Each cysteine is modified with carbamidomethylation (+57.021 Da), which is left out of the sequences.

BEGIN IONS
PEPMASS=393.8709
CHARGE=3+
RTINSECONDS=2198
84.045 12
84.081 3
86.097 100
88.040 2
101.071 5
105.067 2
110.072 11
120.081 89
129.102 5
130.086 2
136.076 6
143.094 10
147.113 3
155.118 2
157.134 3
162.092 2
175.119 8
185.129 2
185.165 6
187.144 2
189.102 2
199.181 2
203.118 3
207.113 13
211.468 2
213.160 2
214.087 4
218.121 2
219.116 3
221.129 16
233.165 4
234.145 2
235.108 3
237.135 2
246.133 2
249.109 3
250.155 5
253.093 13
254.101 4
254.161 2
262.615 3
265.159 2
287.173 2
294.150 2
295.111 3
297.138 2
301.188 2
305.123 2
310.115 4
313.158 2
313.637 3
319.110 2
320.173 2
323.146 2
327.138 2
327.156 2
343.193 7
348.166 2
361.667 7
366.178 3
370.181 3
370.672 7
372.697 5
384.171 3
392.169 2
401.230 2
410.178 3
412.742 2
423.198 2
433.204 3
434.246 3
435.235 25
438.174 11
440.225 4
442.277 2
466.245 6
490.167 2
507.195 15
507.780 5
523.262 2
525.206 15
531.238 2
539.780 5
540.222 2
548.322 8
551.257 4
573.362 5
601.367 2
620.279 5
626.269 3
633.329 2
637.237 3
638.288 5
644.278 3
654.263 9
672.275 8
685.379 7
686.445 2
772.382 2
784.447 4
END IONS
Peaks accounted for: {"immonium L/I": 86.097, "immonium H": 110.072, "immonium F": 120.081, "immonium Y": 136.076, "y1": 175.119, "y3(2+)": 218.121, "a2": 221.129, "int(VH)": 237.135, "int(FM[Oxidation])": 295.111, "y2-18": 320.173, "y5(2+)": 343.193, "int(M[Oxidation]VH)": 384.171, "y7-64(2+)": 434.246, "y3": 435.235, "y7(2+)": 466.245, "y8-64(2+)": 507.780, "int(FM[Oxidation]VH)": 531.238, "y8(2+)": 539.780, "y4": 548.322, "y5": 685.379, "y6": 784.447}
Top hit: TFM[Oxidation]VHIPYR
Probability: 99%
Competing matches: none in contention
Modified residues: oxidation on M3
Molecular formula: C55H82N14O13S
Theoretical neutral mass: 1178.5907 Da
Protein match: Probable extra-cytoplasmic solute receptor (H16_A0592, Q0KE31)
Species: Cupriavidus necator
Precursor neutral mass: 1178.591 Da

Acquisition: The sample analysed here came from Cupriavidus necator H16. Recorded for this sample: strain: H16 (DSM 428); genome: GCA_000009285.2; material: whole cells; setting: chemostat steady state; medium: minimal medium, ammonium limitation (fructose carbon source); dilution rate: 0.25 per hour. Digestion was done with trypsin. Data were collected with HCD fragmentation on Q Exactive HF.